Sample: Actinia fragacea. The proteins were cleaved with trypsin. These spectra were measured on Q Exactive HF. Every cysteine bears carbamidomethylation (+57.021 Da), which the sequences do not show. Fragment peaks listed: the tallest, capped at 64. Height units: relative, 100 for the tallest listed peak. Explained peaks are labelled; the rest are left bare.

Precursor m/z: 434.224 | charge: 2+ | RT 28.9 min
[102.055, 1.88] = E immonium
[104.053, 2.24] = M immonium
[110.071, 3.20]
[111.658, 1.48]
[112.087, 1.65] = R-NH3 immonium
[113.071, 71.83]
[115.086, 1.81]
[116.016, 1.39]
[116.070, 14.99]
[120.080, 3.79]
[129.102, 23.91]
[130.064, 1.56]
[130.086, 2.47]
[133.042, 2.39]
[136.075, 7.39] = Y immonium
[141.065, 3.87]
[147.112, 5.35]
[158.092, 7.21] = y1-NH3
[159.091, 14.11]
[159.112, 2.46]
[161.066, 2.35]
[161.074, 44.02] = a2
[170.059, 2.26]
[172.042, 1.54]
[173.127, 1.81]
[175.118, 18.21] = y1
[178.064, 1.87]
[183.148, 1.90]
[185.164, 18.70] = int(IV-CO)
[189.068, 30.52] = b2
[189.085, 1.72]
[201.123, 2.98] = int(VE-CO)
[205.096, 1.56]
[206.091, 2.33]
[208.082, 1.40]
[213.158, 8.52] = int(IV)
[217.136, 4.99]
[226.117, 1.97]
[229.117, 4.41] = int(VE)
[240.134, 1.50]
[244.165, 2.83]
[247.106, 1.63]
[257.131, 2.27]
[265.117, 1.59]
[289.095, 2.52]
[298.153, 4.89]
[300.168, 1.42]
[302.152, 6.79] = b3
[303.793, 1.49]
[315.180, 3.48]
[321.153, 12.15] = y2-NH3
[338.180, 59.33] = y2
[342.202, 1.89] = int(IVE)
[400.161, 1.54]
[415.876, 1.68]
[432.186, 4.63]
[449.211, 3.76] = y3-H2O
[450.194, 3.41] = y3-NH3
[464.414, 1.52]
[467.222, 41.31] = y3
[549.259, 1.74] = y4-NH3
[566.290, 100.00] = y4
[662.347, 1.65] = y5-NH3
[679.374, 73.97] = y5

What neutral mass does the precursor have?
Taking the proton mass 1.00728 off the m/z and then multiplying by 2 gives 866.433 Da.

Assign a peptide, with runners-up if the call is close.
{"GMIVEYR": "99%"}

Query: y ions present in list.
y1, y2, y3, y4 and y5.